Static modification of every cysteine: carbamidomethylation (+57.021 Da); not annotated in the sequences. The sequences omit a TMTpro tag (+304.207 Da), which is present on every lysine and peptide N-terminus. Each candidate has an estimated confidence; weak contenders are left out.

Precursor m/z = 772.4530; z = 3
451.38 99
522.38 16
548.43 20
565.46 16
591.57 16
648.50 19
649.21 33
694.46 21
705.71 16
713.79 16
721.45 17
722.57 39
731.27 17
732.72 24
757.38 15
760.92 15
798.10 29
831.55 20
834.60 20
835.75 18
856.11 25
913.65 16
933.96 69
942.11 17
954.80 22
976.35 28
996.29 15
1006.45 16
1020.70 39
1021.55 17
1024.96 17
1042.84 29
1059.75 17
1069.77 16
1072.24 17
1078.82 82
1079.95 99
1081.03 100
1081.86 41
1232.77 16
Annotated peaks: 451.38: y1, 954.80: y3, 648.50: y6++, 798.10: y9++, 721.45: b3, 834.60: b4, 1020.70: b6, 1232.77: b8, 732.72: y8-H2O++, 1021.55: b6 isotope
Candidate sequences:
- WDDIADLVEAKK, high, 99%
PTMs: only the fixed ones
Elemental formula: C87[13C]21H174N18[15N]6O30
Theoretical neutral mass: 2314.3354 Da
Taxon: Homo sapiens
Stretches of unproven order: W1-D3, A5-D6, L7-V8, A10-K11

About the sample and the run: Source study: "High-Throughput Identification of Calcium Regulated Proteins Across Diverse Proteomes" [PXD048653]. The sample was prepared from Homo sapiens. Conditions of this sample: strain: HEK293T; material: cell lysate, soluble fraction after heating; treatment: thermal gradient 42-62 °C (PISA). Digested with trypsin. MS instrument: Orbitrap Eclipse | fragmentation: CID. Fragments were measured at unit resolution, so match them within 0.5 m/z.